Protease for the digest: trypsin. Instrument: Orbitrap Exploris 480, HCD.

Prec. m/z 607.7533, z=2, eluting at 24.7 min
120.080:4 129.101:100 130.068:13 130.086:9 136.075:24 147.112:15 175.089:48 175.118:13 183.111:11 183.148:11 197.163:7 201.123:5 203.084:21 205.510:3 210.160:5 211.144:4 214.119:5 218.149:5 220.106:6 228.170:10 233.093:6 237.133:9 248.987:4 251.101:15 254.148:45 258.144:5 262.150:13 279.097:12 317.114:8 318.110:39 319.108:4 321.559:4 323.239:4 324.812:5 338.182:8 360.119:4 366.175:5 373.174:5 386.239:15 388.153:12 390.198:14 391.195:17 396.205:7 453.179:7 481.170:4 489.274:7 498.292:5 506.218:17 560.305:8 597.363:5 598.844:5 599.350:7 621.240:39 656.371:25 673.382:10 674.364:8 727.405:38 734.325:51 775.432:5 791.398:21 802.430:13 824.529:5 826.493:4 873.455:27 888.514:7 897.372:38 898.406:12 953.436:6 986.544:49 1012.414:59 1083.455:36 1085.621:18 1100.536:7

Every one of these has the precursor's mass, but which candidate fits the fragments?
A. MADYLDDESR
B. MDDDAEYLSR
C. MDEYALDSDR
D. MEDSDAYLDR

A: MADYLDDESR. For the b and y ions, the match counts are 11 for A, 3 for B, 2 for C and 2 for D.

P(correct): 0.99
Peak annotations:
imm. Y	136.075
a2	175.089
y1	175.118
b2	203.084
y2	262.150
b3	318.110
y3	391.195
a4	453.179
b4	481.170
y4	506.218
y5	621.240
y6	734.325
y8	1012.414
y9	1083.455
Likely also present: KVLAELAVNEK, charge 2, m/z 607.36; its peaks: y1 147.112, b2 228.170, y3 390.198, y6 673.382, y7 802.430, y9 986.544, y10 1085.621